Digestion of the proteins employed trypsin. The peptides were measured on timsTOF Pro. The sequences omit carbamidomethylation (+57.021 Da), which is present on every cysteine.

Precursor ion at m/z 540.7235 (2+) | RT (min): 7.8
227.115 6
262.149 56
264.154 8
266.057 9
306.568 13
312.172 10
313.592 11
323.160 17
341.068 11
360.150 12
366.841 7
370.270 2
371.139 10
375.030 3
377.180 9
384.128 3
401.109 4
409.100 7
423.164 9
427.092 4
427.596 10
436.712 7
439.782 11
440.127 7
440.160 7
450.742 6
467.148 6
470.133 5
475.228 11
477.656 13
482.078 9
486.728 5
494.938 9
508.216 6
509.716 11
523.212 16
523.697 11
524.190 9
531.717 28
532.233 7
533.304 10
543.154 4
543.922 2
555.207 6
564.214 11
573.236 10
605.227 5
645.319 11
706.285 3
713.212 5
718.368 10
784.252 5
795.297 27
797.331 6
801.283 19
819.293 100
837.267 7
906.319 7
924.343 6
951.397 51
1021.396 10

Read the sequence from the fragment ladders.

The precursor has m/z 540.7235 and charge 2+, which gives a neutral mass of 1079.432 Da.

y series, read from the C-terminus, starting from water plus a proton (19.018):
y2 262.149: +243.131 = a gap that may be D + K, or R + S (this step gives no order)
y3 377.180: +115.031 = D
y4 508.216: +131.036 = M
y(n) 795.297: +287.081 = an unread stretch
y(n) 951.397: +156.100 = R
Beyond the last y ion, up to the whole peptide (MH+): 129.04 = E

From the N-terminus, the b series, with one proton (1.007) as its origin:
b(n) 573.236: +572.229 = an unread stretch
b(n) 819.293: +246.057 = a gap that may be D + M (this step gives no order)
b(n) 906.319: +87.026 = S
Last b ion to whole peptide (MH+, less water): 156.11 = R

That gives ER<287.081>MDSR; these steps do not settle the rest.

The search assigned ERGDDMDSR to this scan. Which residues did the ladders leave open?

Gap 287.081 -> GDD (287.075)
The peptide's calculated mass is 1079.430 Da.

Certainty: secure
Ions assigned:
819.293 → b7
262.149 → y2
951.397 → y8
531.717 → precursor-18^2
795.297 → y7
801.283 → b7-18
360.150 → y3-17
573.236 → b5
377.180 → y3
906.319 → b8
555.207 → b5-18
508.216 → y4
605.227 → y5-18